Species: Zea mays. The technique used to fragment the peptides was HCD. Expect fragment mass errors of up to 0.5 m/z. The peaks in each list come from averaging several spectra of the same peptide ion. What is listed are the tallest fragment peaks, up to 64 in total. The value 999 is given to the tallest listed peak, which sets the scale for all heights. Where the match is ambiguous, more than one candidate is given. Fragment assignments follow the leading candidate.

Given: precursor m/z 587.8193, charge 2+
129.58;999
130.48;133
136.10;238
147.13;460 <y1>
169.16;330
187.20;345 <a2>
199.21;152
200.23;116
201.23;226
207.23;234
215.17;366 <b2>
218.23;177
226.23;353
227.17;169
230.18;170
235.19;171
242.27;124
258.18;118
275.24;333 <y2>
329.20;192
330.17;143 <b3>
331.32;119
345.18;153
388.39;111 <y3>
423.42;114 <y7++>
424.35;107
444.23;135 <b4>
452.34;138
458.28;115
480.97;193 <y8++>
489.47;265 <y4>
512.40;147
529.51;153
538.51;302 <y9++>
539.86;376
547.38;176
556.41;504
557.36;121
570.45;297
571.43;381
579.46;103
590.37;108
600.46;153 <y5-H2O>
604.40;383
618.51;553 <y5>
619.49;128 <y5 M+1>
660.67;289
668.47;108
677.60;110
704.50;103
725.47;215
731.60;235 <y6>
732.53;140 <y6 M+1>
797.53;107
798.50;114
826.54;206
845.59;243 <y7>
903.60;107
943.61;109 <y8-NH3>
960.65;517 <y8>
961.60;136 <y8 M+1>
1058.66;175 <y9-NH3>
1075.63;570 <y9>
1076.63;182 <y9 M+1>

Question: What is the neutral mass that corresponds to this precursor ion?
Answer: The m/z less the proton mass (1.00728), all multiplied by 2, is 1173.624 Da.

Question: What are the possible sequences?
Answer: VDDNIETIKK
P(correct): 0.99

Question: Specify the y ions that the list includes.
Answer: y1, y2, y3, y4, y5, y6, y7, y8 and y9.

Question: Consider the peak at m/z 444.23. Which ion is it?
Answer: m/z 444.23 corresponds to b4, i.e. the first 4 residues (VDDN), charge 1+.